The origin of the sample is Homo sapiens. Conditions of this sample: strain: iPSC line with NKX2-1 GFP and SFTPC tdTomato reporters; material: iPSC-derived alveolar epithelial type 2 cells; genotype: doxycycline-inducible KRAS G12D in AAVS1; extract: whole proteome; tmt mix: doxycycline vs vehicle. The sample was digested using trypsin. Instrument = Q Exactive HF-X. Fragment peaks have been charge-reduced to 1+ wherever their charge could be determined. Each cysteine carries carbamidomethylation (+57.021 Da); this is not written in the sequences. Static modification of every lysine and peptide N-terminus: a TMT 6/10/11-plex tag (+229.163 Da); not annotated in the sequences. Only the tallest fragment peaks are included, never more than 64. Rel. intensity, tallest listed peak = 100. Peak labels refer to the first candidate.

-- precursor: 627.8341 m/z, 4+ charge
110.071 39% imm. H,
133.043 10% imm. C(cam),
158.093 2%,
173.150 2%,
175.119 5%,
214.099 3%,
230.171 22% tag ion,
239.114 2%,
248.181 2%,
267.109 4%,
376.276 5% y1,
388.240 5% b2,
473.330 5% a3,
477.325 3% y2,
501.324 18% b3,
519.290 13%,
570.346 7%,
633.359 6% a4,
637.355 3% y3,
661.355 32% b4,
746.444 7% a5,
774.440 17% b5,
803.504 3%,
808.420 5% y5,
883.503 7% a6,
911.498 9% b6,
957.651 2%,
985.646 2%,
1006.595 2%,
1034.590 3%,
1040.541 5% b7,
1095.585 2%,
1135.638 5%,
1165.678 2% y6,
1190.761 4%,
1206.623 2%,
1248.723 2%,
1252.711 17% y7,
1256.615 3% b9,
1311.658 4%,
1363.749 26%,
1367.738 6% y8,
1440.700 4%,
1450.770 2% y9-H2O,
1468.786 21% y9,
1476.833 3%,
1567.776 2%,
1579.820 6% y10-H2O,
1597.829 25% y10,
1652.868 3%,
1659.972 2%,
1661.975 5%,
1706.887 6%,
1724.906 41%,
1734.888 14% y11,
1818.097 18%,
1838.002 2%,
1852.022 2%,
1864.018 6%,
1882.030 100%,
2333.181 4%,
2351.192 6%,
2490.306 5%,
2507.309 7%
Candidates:
* TGICIHETDSKGNCTK (99%)
Precursor error: -0.3 ppm
Intensity explained: 48%
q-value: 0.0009
Protein: RING finger protein unkempt homolog (UNK, Q9C0B0)
Location: 127-142
Measured neutral mass: 2507.307 Da
Order not fixed by the main ion series: T1-G2, G12-N13